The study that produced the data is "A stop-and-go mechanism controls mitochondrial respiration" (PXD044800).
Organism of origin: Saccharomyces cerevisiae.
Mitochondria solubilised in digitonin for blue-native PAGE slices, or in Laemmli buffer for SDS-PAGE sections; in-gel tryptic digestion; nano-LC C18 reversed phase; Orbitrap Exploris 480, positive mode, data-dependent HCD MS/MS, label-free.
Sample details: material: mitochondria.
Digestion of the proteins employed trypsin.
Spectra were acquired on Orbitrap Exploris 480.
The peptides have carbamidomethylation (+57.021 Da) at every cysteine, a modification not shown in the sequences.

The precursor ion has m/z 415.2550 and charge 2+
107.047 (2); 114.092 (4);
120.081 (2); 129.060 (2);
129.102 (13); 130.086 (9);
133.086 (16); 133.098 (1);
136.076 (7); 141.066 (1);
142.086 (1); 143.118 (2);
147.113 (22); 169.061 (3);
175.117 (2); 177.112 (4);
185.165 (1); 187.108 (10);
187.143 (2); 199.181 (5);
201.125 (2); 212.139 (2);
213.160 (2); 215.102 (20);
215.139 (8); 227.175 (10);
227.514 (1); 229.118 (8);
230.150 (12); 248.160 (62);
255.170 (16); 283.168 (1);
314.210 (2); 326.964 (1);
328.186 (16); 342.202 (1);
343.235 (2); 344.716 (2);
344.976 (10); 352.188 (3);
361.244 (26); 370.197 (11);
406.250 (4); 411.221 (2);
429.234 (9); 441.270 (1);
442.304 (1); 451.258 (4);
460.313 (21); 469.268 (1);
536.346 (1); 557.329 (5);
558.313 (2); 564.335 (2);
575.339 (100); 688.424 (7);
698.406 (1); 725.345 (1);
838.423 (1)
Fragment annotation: 147.113 (y1), 248.160 (y2), 361.244 (y3), 460.313 (y4), 575.339 (y5), 688.424 (y6), 344.716 (y6^2), 142.086 (b1), 255.170 (b2), 370.197 (b3), 469.268 (b4), 129.102 (y1-H2O), 130.086 (y1-NH3), 230.150 (y2-H2O), 343.235 (y3-H2O), 442.304 (y4-H2O), 557.329 (y5-H2O), 558.313 (y5-NH3), 352.188 (b3-H2O), 451.258 (b4-H2O), 564.335 (b5-H2O), 114.092 (a1), 227.175 (a2), 342.202 (a3), 441.270 (a4), 406.250 (precursor-H2O^2), 185.165 (int(VI-CO)), 187.108 (int(DV-CO)), 187.143 (int(IT-CO)), 201.125 (int(ID-CO)), 213.160 (int(VI)), 215.102 (int(DV)), 215.139 (int(IT)), 229.118 (int(ID)), 314.210 (int(VIT)), 328.186 (int(IDV)), 429.234 (int(DVIT))
Leading candidate: (+27.99)-LIDVITK
Assignment confidence: leaning, 70%
Observed mass: 828.495 Da